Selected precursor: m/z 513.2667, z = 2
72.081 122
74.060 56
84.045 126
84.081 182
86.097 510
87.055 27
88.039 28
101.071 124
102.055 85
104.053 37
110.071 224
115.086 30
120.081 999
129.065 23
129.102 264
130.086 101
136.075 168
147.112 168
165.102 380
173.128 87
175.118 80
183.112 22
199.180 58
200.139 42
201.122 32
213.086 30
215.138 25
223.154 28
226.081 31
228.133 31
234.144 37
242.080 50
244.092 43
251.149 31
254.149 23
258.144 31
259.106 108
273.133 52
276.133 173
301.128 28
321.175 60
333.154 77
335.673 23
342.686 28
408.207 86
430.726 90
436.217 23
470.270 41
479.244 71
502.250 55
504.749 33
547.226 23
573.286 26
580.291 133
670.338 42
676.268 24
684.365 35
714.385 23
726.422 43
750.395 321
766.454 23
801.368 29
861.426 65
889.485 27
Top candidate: FQGITASSSK
Probability correct: 99%
Alternatives: -
Modifications: none; Molecular formula: C44H72N12O16; Precursor mass error: -0.1 ppm; Share of listed intensity explained: 61%; Backbone bonds with an ion: 8 of 9; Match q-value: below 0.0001; Taxon: Sparus aurata; Precursor neutral mass: 1024.519 Da; Stretches of unproven order: F1-Q2
Fragment matches: [(74.060, "Imm-T"), (84.045, "Imm-Q-NH3"), (84.081, "Imm-K-NH3"), (86.097, "Imm-L/I"), (101.071, "Imm-Q"), (120.081, "Imm-F"), (129.102, "y1-H2O"), (130.086, "y1-NH3"), (147.112, "y1"), (215.138, "internal-IT"), (234.144, "y2"), (259.106, "b2-NH3"), (276.133, "b2"), (321.175, "y3"), (333.154, "b3"), (408.207, "y4"), (430.726, "y9-H2O 2+"), (479.244, "y5"), (504.749, "precursor-NH3 2+"), (580.291, "y6"), (750.395, "y8")]

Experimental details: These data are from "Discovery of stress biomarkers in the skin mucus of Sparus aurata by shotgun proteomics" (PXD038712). Sample species: Sparus aurata. Recorded for this sample: material: skin mucus; treatment: hypoxia. Proteins were subjected to digestion with trypsin. Acquired on Q Exactive.